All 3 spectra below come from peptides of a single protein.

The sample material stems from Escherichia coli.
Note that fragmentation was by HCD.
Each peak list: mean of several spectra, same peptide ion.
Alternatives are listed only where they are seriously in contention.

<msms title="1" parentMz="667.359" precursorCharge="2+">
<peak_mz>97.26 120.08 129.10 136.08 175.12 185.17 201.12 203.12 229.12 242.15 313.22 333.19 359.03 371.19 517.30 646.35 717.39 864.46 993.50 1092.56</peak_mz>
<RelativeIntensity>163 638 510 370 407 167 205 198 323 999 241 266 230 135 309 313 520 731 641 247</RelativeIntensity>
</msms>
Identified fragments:
mz,ion
175.12,y1 +R
333.19,y3 +SA
517.30,y5 +AL
646.35,y6 +Q[+0.9840]
717.39,y7 +A
864.46,y8 +F
993.50,y9 +E
1092.56,y10 +V
242.15,b3 +AGI
201.12,internal LS
229.12,internal VE
120.08,immonium F
Peptide matches:
#1 AGIVEFAQ[+0.9840]ALSAR, probability 99%

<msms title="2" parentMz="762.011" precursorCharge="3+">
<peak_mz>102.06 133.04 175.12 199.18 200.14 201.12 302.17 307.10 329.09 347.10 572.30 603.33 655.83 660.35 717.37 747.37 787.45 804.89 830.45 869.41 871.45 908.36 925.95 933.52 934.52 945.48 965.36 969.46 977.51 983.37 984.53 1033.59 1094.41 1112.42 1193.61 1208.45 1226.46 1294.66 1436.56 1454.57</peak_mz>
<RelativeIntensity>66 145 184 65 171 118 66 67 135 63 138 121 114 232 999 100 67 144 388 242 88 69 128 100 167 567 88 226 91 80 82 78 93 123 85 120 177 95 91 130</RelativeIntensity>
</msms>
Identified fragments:
mz,ion
175.12,y1 +R
603.33,y5
302.17,y5^2
660.35,y6 +G
717.37,y7 +G
830.45,y8 +I
945.48,y9 +D
804.89,y15^2
869.41,y16^2 +E
925.95,y17^2 +L
969.46,y18^2 +S
347.10,b3 +EGC[+57.0215]
983.37,b9
1112.42,b10 +E
1226.46,b11 +N
1454.57,b13 +ID
329.09,b3-18
965.36,b9-18
1094.41,b10-18
1208.45,b11-18
1436.56,b13-18
102.06,a1
201.12,internal SL
133.04,immonium C(cam)
Peptide matches:
#1 EGC[+57.0215]SLEDAVENIDIGGPTMVR with a sodium ion in place of a proton (+21.982 Da) (unlocalised), probability 99%

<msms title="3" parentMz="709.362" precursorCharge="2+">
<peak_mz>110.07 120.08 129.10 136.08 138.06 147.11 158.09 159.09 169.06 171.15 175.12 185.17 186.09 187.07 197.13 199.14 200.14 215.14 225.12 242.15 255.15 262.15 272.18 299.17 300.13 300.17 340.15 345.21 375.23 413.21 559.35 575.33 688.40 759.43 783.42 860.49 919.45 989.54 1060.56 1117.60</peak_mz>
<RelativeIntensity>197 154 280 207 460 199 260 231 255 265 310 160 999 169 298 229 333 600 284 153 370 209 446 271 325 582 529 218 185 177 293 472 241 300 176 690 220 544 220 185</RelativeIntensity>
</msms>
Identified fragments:
mz,ion
175.12,y1 +R
262.15,y2 +S
375.23,y3 +I
559.35,y5 +AI
688.40,y6 +Q[+0.9840]
759.43,y7 +A
860.49,y8 +T
1060.56,y10 +AE
158.09,y1-17
225.12,b2-18
340.15,b3-18
215.14,a2
Peptide matches:
#1 ELDAETAQ[+0.9840]AIISR, probability 99%

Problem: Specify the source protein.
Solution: Bifunctional purine biosynthesis protein PurH (purH, P15639).

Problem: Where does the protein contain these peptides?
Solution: AGIVEFAQALSAR (18-30), EGCSLEDAVENIDIGGPTMVR (115-135), ELDAETAQAIISR (325-337).

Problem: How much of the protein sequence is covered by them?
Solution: Of 529 residues, they cover 47 (9%).